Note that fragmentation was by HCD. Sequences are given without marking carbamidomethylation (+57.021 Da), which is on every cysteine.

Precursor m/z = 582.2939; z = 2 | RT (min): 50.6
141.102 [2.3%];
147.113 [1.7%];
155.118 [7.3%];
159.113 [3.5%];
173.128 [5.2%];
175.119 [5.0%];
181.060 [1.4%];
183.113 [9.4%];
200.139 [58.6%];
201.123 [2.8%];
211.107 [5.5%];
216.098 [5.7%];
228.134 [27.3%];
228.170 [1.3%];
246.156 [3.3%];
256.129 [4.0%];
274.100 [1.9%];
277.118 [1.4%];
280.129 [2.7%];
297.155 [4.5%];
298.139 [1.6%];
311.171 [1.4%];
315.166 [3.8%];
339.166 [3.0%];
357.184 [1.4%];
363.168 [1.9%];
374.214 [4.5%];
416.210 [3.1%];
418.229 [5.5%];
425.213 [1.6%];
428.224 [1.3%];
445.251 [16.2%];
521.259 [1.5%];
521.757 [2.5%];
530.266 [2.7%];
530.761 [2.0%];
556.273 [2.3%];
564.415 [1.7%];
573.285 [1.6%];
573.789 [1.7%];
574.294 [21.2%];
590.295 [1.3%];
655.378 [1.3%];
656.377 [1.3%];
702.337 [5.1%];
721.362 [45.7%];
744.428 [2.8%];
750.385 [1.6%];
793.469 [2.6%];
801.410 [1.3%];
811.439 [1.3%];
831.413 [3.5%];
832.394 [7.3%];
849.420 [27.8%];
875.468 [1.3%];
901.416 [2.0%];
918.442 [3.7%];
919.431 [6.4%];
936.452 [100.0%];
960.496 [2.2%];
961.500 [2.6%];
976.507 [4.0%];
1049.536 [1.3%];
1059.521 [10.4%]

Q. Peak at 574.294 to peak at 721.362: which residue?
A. The residue matching the gap of 147.068 is phenylalanine (F), residue mass 147.068.

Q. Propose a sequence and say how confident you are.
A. NLSQFEAQAR
ID confidence: 0.99

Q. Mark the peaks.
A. {"173.128": "internal-LS-CO", "175.119": "y1+", "183.113": "internal-LS-H2O", "200.139": "a2+", "201.123": "internal-LS", "211.107": "b2-NH3+", "216.098": "internal-SQ", "228.134": "b2+", "246.156": "y2+", "277.118": "internal-FE", "297.155": "b3-H2O+", "298.139": "b3-NH3+", "315.166": "b3+", "357.184": "y3-NH3+", "363.168": "internal-SQF", "374.214": "y3+", "416.210": "y7-H2O++", "425.213": "y7++", "428.224": "y4-NH3+", "445.251": "y4+", "573.285": "precursor-H2O++", "573.789": "precursor-H2O++ isotope", "574.294": "y5+", "590.295": "b5+", "721.362": "y6+", "831.413": "y7-H2O+", "832.394": "y7-NH3+", "849.420": "y7+", "919.431": "y8-NH3+", "936.452": "y8+", "1049.536": "y9+"}

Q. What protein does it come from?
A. Cleavage and polyadenylation specificity factor subunit 7 (CPSF7, Q8N684), residues 164 to 173.

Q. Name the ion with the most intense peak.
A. The m/z 936.452 peak is y8+, meaning the last 8 residues (SQFEAQAR), charge 1+.

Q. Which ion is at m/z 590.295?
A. The m/z 590.295 peak is b5+, meaning the first 5 residues (NLSQF), charge 1+.